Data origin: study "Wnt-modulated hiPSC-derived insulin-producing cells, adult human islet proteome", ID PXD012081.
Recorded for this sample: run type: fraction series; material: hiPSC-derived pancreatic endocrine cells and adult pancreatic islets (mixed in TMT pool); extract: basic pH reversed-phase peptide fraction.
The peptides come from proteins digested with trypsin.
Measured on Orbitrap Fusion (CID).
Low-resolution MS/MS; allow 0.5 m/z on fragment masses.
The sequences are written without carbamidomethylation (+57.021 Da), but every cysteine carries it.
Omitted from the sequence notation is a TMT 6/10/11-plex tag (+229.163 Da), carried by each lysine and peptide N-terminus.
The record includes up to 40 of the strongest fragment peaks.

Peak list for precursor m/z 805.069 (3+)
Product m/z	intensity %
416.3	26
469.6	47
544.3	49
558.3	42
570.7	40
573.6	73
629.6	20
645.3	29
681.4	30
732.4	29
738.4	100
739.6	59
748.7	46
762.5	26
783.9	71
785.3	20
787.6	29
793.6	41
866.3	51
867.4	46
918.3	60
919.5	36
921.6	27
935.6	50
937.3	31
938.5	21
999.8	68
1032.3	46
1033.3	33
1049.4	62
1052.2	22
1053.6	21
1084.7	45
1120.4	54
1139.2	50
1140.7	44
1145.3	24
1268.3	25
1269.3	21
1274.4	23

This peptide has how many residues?
Length: 21 residues.

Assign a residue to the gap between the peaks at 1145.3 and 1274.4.
Taking the difference yields 129.1, in agreement with glutamate (E), residue mass 129.0.

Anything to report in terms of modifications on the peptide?
None to report.

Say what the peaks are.
738.4 = y7+, 999.8 = b17++, 1049.4 = b18++, 918.3 = b7+, 1120.4 = b20++, 866.3 = y8+, 1139.2 = y11+, 935.6 = b16++, 544.3 = y5+, 748.7 = y14++, 1032.3 = b8+, 1084.7 = b19++, 558.3 = b3+, 570.7 = y11++, 1033.3 = b8+ 13C, 937.3 = y9+, 681.4 = y6+ or b11++, 732.4 = b5+, 645.3 = b4+, 416.3 = y4+, 1268.3 = y12+, 1145.3 = b9+, 1274.4 = b10+, 1052.2 = y10+, 1269.3 = y12+ 13C, 785.3 = b6-H2O+

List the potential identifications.
* QSLSSADNLESDAQGHQVAAR - 99%

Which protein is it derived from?
Brefeldin A-inhibited guanine nucleotide-exchange protein 2 (ARFGEF2, Q9Y6D5), residues 345 to 365.

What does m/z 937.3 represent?
m/z 937.3, ion y9+, the last 9 residues (AQGHQVAAR), charge 1+.

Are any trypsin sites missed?
None were missed.

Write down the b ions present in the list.
b3, b4, b5, b7, b8, b9, b10, b16, b17, b18, b19 and b20.